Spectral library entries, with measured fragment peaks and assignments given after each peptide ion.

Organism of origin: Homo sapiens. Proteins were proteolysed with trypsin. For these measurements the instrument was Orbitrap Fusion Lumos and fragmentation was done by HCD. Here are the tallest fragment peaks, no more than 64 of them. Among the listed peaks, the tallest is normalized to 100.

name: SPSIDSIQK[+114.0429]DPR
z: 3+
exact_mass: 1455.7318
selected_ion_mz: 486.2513
mz: [129.102,136.075,138.447,144.615,157.097,162.289,173.128,175.118,178.207,178.227,185.092,187.045,199.967,201.122,249.158,254.113,255.144,272.122,272.135,272.171,298.141,301.154,358.170,367.197,387.200,413.204,414.213,457.251,468.223,469.206,500.236,551.245,587.267,629.337,682.344,687.342,694.369,740.370,757.397,801.375,887.454,958.485,1001.482,1072.535]
int: [2,8,2,2,12,2,9,7,10,11,11,2,2,4,4,3,2,4,3,100,3,2,6,3,2,3,2,2,3,6,6,3,4,10,4,3,7,3,12,4,4,3,5,7]
annotation: [null,null,null,null,"a2",null,"internal-SI-CO","y1",null,null,"b2",null,null,"internal-SI",null,"b3-H2O","y2-NH3","b3",null,"y2",null,null,"internal-K[+114.0429]D","b4-H2O","y3","internal-PSID",null,null,null,null,"b5",null,"b6","y4","b7-H2O",null,null,"y5-NH3","y5",null,null,null,null,"y8"]
Chance of being right: 0.99